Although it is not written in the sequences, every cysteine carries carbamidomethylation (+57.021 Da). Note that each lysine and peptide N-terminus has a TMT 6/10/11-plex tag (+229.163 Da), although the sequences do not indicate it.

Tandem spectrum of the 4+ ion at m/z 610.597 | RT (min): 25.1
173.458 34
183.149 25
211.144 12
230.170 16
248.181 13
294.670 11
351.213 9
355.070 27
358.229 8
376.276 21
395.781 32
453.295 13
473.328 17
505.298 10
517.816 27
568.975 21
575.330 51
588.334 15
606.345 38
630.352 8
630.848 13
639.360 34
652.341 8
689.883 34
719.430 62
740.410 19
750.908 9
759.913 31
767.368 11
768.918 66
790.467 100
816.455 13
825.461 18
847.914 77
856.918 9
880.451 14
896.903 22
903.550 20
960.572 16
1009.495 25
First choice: QFTLALGTTQDEN(deam)GKK [high]
PTMs: deamidation on N13 | Formula: C99[13C]12H182N23[15N]3O34 | Calculated mass: 2438.3625 Da | Explained intensity: 66% | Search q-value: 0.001 | Species: Homo sapiens | Precursor neutral mass: 2438.359 Da | Order taken from the database: G14-K15
Fragment annotation: 230.170 = whole tag | 358.229 = b1 | 376.276 = y1 | 395.781 = y3(2+) | 453.295 = y4(2+) | 505.298 = b2 | 517.816 = y5(2+) | 575.330 = y6(2+) | 588.334 = b3-H2O | 606.345 = b3 | 630.352 = y7-H2O(2+) | 630.848 = y7-NH3(2+) | 639.360 = y7(2+) | 689.883 = y8(2+) | 719.430 = b4 | 740.410 = y9(2+) | 759.913 = y10-H2O(2+) | 768.918 = y10(2+) | 790.467 = b5 | 816.455 = y11-H2O(2+) | 825.461 = y11(2+) | 903.550 = b6 | 960.572 = b7

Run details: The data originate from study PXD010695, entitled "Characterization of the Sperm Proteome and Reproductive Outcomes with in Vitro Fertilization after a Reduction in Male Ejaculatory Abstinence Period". Origin (species): Homo sapiens. Sample details: material: sperm from semen; clinical group: normal. The protein sample was treated with trypsin for digestion. Data were collected with HCD fragmentation on Orbitrap Fusion.